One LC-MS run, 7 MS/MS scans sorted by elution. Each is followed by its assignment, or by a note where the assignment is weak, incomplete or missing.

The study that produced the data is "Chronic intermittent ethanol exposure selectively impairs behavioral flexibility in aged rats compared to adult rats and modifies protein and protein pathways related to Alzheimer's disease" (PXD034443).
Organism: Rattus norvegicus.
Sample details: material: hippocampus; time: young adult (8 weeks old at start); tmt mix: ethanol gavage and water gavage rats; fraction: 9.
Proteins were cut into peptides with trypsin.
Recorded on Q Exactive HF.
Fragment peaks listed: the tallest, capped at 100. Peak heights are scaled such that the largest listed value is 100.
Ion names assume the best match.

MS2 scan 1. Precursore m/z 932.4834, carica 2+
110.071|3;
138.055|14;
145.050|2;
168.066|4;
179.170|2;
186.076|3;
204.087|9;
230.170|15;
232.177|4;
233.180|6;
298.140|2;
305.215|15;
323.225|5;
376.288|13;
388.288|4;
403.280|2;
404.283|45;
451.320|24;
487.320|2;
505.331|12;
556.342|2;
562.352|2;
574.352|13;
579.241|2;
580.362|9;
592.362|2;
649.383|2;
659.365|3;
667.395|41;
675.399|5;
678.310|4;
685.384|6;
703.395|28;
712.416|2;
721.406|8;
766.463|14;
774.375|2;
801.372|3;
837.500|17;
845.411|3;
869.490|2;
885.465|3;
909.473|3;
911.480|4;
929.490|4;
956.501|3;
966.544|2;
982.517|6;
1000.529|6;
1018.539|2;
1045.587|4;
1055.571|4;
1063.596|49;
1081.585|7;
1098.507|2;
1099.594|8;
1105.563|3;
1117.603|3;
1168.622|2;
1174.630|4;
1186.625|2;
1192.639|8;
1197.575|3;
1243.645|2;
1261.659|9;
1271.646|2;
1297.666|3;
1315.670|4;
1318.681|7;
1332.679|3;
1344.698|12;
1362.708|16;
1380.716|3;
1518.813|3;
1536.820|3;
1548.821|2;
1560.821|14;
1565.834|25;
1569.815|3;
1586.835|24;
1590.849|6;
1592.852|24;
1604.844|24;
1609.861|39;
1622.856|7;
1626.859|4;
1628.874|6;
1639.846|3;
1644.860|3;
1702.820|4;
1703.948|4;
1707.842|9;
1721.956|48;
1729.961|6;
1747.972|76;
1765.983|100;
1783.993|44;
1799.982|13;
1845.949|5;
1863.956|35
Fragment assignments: 451.320 -> y1 +K(tmtpro) | 580.362 -> y2 +E | 667.395 -> y3 +S | 766.463 -> y4 +V | 837.500 -> y5 +A | 966.544 -> y6 +E | 1063.596 -> y7 +P | 1192.639 -> y8 +E | 404.283 -> b1 +(tmtpro)-V | 505.331 -> b2 +T | 801.372 -> b4 +S(ph)E | 1098.507 -> b7 +PEA | 1197.575 -> b8 +V | 562.352 -> y2-H2O | 649.383 -> y3-H2O | 1045.587 -> y7-H2O | 1174.630 -> y8-H2O | 1261.659 -> y9-H3PO4 | 1362.708 -> y10-H3PO4 | 487.320 -> b2-H2O | 574.352 -> b3-H3PO4 | 703.395 -> b4-H3PO4 | 929.490 -> b6-H3PO4 | 1000.529 -> b7-H3PO4 | 1099.594 -> b8-H3PO4 | 1186.625 -> b9-H3PO4 | 1315.670 -> b10-H3PO4 | 376.288 -> a1 | 1863.956 -> precursor | 298.140 -> int. PEA | 305.215 -> tag ion
Candidate peptides:
  (tmtpro)-VTS(ph)EPEAVSEK(tmtpro) (98%)
PTMs: a TMTpro tag on the N-terminus, phosphorylation on S3 and a TMTpro tag on K11
Precursor error: -0.1 ppm
Organism: Rattus norvegicus
Neutral mass: 1862.952 Da

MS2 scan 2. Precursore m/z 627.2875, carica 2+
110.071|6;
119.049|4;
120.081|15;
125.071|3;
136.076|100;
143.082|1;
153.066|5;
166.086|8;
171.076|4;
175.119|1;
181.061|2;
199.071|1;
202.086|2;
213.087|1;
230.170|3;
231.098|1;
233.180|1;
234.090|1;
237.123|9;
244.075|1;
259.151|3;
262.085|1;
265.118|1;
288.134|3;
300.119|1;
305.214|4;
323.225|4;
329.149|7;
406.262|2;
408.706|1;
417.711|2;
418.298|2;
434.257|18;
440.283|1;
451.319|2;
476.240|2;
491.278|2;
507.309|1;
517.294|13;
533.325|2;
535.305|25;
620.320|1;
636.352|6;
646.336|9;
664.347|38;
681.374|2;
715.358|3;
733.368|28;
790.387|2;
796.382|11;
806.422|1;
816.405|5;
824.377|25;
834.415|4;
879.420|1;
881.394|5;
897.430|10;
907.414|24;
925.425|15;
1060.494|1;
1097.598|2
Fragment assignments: 166.086 -> y1 +F | 329.149 -> y2 +Y | 434.257 -> b1 +(tmtpro)-E | 535.305 -> b2 +T | 664.347 -> b3 +E | 824.377 -> b4 +C(cam) | 925.425 -> b5 +T | 517.294 -> b2-H2O | 646.336 -> b3-H2O | 907.414 -> b5-H2O | 406.262 -> a1 | 507.309 -> a2 | 636.352 -> a3 | 796.382 -> a4 | 897.430 -> a5 | 213.087 -> int. TE-H2O | 231.098 -> int. TE | 234.090 -> int. C(cam)T-CO | 237.123 -> int. TY-CO | 244.075 -> int. C(cam)T-H2O | 262.085 -> int. C(cam)T | 265.118 -> int. TY | 120.081 -> F immonium | 136.076 -> Y immonium | 305.214 -> tag ion
Candidate peptides:
  (tmtpro)-ETEC(cam)TYF (99%)
PTMs: a TMTpro tag on the N-terminus and carbamidomethylation on C4
Precursor error: -0.2 ppm
Neutral mass: 1252.560 Da

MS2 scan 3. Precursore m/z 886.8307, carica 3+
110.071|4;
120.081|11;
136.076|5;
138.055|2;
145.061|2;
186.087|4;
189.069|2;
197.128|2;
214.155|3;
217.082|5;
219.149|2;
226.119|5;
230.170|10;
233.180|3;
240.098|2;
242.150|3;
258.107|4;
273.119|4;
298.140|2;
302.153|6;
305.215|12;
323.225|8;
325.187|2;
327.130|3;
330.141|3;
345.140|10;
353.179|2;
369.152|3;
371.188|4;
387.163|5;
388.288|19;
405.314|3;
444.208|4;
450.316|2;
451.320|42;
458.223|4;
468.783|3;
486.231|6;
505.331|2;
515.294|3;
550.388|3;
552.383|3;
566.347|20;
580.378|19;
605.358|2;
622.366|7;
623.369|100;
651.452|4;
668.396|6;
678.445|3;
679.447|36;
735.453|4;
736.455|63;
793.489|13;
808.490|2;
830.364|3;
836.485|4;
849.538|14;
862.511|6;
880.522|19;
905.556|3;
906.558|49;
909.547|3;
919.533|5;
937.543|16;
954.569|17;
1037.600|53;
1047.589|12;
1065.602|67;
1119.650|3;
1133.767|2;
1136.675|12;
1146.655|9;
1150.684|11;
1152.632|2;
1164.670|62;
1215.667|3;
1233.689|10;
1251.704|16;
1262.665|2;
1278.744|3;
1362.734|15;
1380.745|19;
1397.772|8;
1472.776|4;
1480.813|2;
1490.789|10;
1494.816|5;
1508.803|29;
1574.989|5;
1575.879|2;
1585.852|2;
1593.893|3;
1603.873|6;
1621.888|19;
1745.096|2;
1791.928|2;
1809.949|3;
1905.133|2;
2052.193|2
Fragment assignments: 451.320 -> y1 +K(tmtpro) | 566.347 -> y2 +D | 623.369 -> y3 +G | 849.538 -> y5 +LL | 906.558 -> y6 +G | 1037.600 -> y7 +M | 1150.684 -> y8 +I | 1278.744 -> y9 +Q | 1494.816 -> y11 +SE | 1593.893 -> y12 +V | 580.378 -> b2 +K(tmtpro)F | 679.447 -> b3 +V | 793.489 -> b5 +GG | 880.522 -> b6 +S | 937.543 -> b7 +G | 1065.602 -> b8 +Q | 1164.670 -> b9 +V | 1251.704 -> b10 +S | 1380.745 -> b11 +E | 1508.803 -> b12 +Q | 1621.888 -> b13 +I | 1809.949 -> b15 +MG | 605.358 -> y3-H2O | 1575.879 -> y12-H2O | 862.511 -> b6-H2O | 919.533 -> b7-H2O | 1047.589 -> b8-H2O | 1146.655 -> b9-H2O | 1233.689 -> b10-H2O | 1362.734 -> b11-H2O | 1490.789 -> b12-H2O | 1603.873 -> b13-H2O | 1791.928 -> b15-H2O | 405.314 -> a1 | 552.383 -> a2 | 651.452 -> a3 | 909.547 -> a7 | 1136.675 -> a9 | 1480.813 -> a12 | 145.061 -> int. GS | 186.087 -> int. GQ | 189.069 -> int. MG | 214.155 -> int. QI-CO | 217.082 -> int. SE | 240.098 -> int. EQ-H2O | 242.150 -> int. QI | 258.107 -> int. EQ | 273.119 -> int. SGQ | 302.153 -> int. IMG | 327.130 -> int. SEQ-H2O | 330.141 -> int. GSGQ | 345.140 -> int. SEQ | 444.208 -> int. QVSE | 458.223 -> int. SEQI | 120.081 -> F immonium | 305.215 -> tag ion
Candidate peptides:
  K(tmtpro)FVGGSGQVSEQIMGLLGDK(tmtpro) (99%)
PTMs: a TMTpro tag on K1 and a TMTpro tag on K20
Precursor error: -0.2 ppm
Organism: Rattus norvegicus
Neutral mass: 2657.470 Da

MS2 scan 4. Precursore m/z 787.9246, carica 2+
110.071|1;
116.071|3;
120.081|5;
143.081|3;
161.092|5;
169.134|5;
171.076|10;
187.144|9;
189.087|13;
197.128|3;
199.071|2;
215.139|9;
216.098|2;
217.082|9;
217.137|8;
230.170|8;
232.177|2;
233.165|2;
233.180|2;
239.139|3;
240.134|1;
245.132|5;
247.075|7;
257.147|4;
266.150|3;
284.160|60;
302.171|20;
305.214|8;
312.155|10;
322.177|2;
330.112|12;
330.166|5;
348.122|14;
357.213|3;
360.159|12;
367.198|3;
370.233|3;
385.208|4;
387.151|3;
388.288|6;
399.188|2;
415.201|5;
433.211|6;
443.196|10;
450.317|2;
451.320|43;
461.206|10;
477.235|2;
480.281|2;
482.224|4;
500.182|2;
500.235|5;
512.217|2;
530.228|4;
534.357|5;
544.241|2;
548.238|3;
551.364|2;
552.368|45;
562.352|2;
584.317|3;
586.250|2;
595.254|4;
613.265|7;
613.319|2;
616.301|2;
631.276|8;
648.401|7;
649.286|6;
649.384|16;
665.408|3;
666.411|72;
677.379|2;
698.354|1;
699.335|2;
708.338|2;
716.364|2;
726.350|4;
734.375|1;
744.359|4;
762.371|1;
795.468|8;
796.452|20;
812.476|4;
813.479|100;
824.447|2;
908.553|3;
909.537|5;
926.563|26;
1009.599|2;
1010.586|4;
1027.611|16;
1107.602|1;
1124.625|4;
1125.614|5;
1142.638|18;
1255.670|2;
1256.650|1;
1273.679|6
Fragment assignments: 451.320 -> y1 +K(tmtpro) | 552.368 -> y2 +T | 666.411 -> y3 +N | 813.479 -> y4 +F | 926.563 -> y5 +L | 1027.611 -> y6 +T | 1142.638 -> y7 +D | 1273.679 -> y8 +M | 189.087 -> b2 +ST | 302.171 -> b3 +L | 433.211 -> b4 +M | 548.238 -> b5 +D | 649.286 -> b6 +T | 762.371 -> b7 +L | 534.357 -> y2-H2O | 648.401 -> y3-H2O | 649.384 -> y3-NH3 | 795.468 -> y4-H2O | 796.452 -> y4-NH3 | 908.553 -> y5-H2O | 909.537 -> y5-NH3 | 1009.599 -> y6-H2O | 1010.586 -> y6-NH3 | 1124.625 -> y7-H2O | 1125.614 -> y7-NH3 | 1255.670 -> y8-H2O | 1256.650 -> y8-NH3 | 171.076 -> b2-H2O | 284.160 -> b3-H2O | 415.201 -> b4-H2O | 530.228 -> b5-H2O | 631.276 -> b6-H2O | 744.359 -> b7-H2O | 161.092 -> a2 | 734.375 -> a7 | 187.144 -> int. TL-CO | 197.128 -> int. TL-H2O | 199.071 -> int. DT-H2O | 215.139 -> int. TL | 216.098 -> int. NT | 217.082 -> int. DT | 217.137 -> int. LM-CO | 245.132 -> int. LM | 247.075 -> int. MD | 312.155 -> int. DTL-H2O | 330.112 -> int. MDT-H2O | 330.166 -> int. DTL | 348.122 -> int. MDT | 360.159 -> int. LMD | 461.206 -> int. TLMD | 477.235 -> int. DTLF | 120.081 -> F immonium | 305.214 -> tag ion
Candidate peptides:
  STLMDTLFNTK(tmtpro) (99%)
PTMs: a TMTpro tag on K11
Precursor error: +0.0 ppm
Neutral mass: 1573.835 Da

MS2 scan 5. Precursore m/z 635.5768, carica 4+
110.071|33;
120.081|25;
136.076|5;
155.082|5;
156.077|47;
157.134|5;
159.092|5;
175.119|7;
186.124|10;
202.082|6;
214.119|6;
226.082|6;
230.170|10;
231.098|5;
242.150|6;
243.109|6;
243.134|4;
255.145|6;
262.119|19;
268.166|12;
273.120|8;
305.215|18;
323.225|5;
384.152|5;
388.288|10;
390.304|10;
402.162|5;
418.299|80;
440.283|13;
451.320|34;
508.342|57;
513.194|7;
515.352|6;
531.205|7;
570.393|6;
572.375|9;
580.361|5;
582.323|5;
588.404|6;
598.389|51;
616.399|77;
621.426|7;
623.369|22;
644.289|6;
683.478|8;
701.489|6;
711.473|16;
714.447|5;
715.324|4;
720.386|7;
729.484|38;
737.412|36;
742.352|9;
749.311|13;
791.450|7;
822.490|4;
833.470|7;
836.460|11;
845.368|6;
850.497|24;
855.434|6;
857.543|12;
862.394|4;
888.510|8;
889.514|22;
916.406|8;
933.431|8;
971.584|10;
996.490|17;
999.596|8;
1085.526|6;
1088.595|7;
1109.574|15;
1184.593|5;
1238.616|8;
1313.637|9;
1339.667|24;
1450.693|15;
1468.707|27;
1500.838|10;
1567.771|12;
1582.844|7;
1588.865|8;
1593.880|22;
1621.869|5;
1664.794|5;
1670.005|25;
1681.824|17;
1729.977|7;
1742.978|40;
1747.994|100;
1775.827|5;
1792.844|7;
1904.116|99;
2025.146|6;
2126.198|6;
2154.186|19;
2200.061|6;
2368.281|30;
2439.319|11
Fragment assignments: 451.320 -> y1 +K(tmtpro) | 508.342 -> y2 +G | 623.369 -> y3 +D | 737.412 -> y4 +N | 850.497 -> y5 +I | 262.119 -> b2 +FN | 749.311 -> b7 | 862.394 -> b8 +I | 933.431 -> b9 +A | 720.386 -> y4-NH3 | 833.470 -> y5-NH3 | 1588.865 -> y12-H2O | 845.368 -> b8-NH3 | 916.406 -> b9-NH3 | 120.081 -> F immonium | 305.215 -> tag ion
Candidate peptides:
  FNVGTDDIAIEESNAIINDGK(tmtpro) (90%)
PTMs: a TMTpro tag on K21
Precursor error: +0.3 ppm
Organism: Rattus norvegicus
Neutral mass: 2538.278 Da

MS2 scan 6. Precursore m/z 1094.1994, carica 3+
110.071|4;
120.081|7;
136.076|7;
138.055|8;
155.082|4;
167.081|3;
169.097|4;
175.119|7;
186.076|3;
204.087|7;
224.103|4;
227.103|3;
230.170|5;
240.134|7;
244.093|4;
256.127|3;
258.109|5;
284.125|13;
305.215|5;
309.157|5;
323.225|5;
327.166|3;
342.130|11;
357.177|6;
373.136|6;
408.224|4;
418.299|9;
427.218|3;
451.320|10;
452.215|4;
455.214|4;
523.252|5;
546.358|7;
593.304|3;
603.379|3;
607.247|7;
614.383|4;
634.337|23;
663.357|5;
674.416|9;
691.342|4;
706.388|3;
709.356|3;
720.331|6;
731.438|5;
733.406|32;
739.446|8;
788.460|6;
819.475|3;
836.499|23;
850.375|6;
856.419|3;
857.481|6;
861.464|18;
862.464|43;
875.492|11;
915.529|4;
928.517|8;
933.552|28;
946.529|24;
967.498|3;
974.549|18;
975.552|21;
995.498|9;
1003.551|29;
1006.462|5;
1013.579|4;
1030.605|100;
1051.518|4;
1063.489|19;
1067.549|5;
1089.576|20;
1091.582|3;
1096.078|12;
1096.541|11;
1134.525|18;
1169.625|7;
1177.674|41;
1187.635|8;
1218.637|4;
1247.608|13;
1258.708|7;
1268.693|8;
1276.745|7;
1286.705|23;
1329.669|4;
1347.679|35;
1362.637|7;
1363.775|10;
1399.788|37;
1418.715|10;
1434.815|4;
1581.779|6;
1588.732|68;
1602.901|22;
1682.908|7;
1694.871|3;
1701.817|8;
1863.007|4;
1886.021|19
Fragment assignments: 175.119 -> y1 +R | 607.247 -> y5 | 720.331 -> y6 +I | 634.337 -> b3 +(tmtpro)-DVD | 733.406 -> b4 +V | 861.464 -> b5 +Q | 974.549 -> b6 +I | 1089.576 -> b7 +D | 136.076 -> Y immonium | 305.215 -> tag ion | 975.552 -> b6 M+1
Candidate peptides:
  (tmtpro)-DVDVQIDQEAYLPEDIAGGVEIYN(-nh3)GDR (35%)
  other (65%)
Neutral mass: 3279.576 Da

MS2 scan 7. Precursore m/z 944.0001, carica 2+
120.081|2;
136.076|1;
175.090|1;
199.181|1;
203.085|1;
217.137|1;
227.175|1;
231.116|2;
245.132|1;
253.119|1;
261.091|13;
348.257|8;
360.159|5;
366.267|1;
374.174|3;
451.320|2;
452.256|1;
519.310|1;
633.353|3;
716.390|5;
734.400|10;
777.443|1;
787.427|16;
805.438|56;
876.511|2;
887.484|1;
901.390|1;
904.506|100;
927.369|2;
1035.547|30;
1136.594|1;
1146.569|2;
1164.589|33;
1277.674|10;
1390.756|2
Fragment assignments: 253.119 -> y2 +AY | 519.310 -> b2 +(tmtpro)-DV | 633.353 -> b3 +N | 734.400 -> b4 +T | 805.438 -> b5 +A | 904.506 -> b6 +V | 1035.547 -> b7 +M | 1164.589 -> b8 +E | 1277.674 -> b9 +L | 1390.756 -> b10 +L | 716.390 -> b4-H2O | 787.427 -> b5-H2O | 887.484 -> b6-NH3 | 1146.569 -> b8-H2O | 777.443 -> a5 | 876.511 -> a6 | 1136.594 -> a8 | 175.090 -> int. MA-CO | 199.181 -> int. LL-CO | 203.085 -> int. MA | 217.137 -> int. IM-CO | 227.175 -> int. LL | 231.116 -> int. VM | 245.132 -> int. IM | 261.091 -> int. ME | 360.159 -> int. VME | 374.174 -> int. MEL | 136.076 -> Y immonium
Candidate peptides:
  (tmtpro)-DVNTAVMELLIMAY (99%)
PTMs: a TMTpro tag on the N-terminus
Precursor error: +0.1 ppm
Organism: Rattus norvegicus
Neutral mass: 1885.986 Da